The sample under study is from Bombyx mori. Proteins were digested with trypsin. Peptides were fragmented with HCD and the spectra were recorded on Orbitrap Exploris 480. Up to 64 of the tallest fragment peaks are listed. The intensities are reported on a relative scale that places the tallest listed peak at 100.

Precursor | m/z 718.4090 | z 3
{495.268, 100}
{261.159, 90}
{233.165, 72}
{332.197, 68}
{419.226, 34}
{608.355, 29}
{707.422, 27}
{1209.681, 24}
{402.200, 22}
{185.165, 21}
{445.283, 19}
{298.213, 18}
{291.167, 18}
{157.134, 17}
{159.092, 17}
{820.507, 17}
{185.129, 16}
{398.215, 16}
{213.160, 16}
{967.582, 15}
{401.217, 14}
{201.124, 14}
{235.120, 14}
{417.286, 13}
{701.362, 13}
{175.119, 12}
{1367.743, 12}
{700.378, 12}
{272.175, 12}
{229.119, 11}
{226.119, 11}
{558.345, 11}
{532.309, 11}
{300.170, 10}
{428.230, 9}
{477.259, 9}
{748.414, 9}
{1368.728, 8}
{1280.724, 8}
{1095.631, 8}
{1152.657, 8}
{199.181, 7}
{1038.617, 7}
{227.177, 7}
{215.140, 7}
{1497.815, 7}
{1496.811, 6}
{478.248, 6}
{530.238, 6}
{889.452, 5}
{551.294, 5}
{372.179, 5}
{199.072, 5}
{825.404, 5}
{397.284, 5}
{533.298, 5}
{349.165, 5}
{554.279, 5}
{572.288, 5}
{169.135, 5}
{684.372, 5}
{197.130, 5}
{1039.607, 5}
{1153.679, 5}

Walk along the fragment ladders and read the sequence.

The precursor m/z of 718.4090 at charge 3+ translates to a neutral mass of 2152.205 Da.

y ladder (C-terminus first), start = water + proton (19.018):
y 398.215: +379.197 = a gap, left open
y 495.268: +97.053 = P
y 608.355: +113.087 = L/I
y 707.422: +99.067 = V
y 820.507: +113.085 = L/I
y 967.582: +147.075 = F
y 1038.617: +71.035 = A
y 1095.631: +57.014 = G
y 1152.657: +57.026 = G
y 1209.681: +57.024 = G
y 1280.724: +71.043 = A
y 1367.743: +87.019 = S
MH+ exceeds the last y ion by 785.47, corresponding to a gap, left open

Take a proton (1.007) as the start and read the b series from the N-terminus:
b2 261.159: +260.152 = a gap that fits F + L/I (order open)
b3 332.197: +71.038 = A
b4 445.283: +113.086 = L/I

The complement of y 1367.743 lies 341.19 from b 445.283: a gap, left open

So far the sequence reads [gap 260.152]AL[gap 341.19]SAGGGAFLVLP[gap 379.197], with masses in place of the unread parts. Each L may be isoleucine.

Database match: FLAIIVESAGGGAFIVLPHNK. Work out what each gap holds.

FL weighs 260.152, for the gap of 260.152.
IVE weighs 341.195, for the gap of 341.19.
HNK weighs 379.197, for the gap of 379.197.
The whole peptide comes to 2152.204 Da, against 2152.205 measured.

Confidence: confident
Fragment matches: 495.268: y4; 261.159: b2; 233.165: a2; 332.197: b3; 608.355: y5; 707.422: y6; 1209.681: y12; 185.165: internal IV-CO; 445.283: b4; 298.213: internal LAI; 157.134: internal LA-CO; 820.507: y7; 185.129: internal LA; 398.215: y3; 213.160: internal IV; 967.582: y8; 201.124: internal VE-CO; 235.120: internal PH; 417.286: a4; 1367.743: y14; 229.119: internal VE; 477.259: y4-H2O; 1280.724: y13; 1095.631: y10; 1152.657: y11; 199.181: internal II-CO; 1038.617: y9; 227.177: internal II; 1497.815: y15 13C; 1496.811: y15; 478.248: y4-NH3; 397.284: internal AIIV; 349.165: internal PHN; 684.372: y14(2+)